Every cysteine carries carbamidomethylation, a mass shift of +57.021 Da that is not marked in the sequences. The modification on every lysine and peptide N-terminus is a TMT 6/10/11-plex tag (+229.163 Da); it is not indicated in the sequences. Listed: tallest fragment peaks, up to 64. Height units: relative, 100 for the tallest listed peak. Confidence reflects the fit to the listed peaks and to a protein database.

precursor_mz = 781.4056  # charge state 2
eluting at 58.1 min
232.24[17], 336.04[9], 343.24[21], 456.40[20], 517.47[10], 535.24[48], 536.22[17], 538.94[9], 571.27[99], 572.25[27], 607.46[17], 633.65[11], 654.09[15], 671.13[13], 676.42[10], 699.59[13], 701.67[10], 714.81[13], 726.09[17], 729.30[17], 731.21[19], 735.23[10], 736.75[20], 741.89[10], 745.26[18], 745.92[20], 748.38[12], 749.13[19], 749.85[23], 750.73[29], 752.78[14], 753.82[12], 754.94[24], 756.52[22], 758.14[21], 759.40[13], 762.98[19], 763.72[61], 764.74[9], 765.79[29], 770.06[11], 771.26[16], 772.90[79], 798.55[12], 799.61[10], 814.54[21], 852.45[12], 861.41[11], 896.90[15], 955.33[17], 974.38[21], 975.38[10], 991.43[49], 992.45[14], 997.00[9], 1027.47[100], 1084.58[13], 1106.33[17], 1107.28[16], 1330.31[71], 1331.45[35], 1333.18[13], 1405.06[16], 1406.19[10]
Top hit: LIDQVNDTSDGR
How sure: secure, 99%
Other possibilities: none
Elemental formula: C61[13C]4H109N18[15N]O25 | Monoisotopic mass: 1560.7947 Da | Precursor mass error: +1.3 ppm | Intensity explained: 34% | Cleavages seen: 7 of 11 | Order not fixed by the main ion series: N6-D7, T8-D10, G11-R12
What each peak is: b7 = 1027.47 | b3 = 571.27 | y9 = 991.43 | y5 = 535.24 | b3 M+1 = 572.25 | y9-NH3 = 974.38 | b1 = 343.24 | b2 = 456.40 | y2 = 232.24 | y5 M+1 = 536.22 | y10 = 1106.33 | y9 M+1 = 992.45 | b4 = 699.59 | b5 = 798.55 | y9-NH3 M+1 = 975.38

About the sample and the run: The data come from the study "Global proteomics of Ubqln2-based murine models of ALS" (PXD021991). The study's record names Homo sapiens and Mus musculus. The study asks how loss or mutation of the proteasome shuttle UBQLN2, linked to familial ALS/FTD, changes the proteome of mouse neural tissue. This dataset is one TMT10-plex of hippocampus from Ubqln2 knockout and wild-type littermate male mice. It was split into 12 high-pH reversed-phase fractions, each analysed by SPS-MS3. Experimental condition: material: hippocampus; tmt channels: Ubqln2 knockout and wild type littermates mixed; method: TMT10-plex SPS-MS3, Orbitrap Fusion; fraction: 11. Enzyme used for proteolysis: trypsin. The fragmentation method was CID. Fragments were measured at unit resolution, so match them within 0.5 m/z.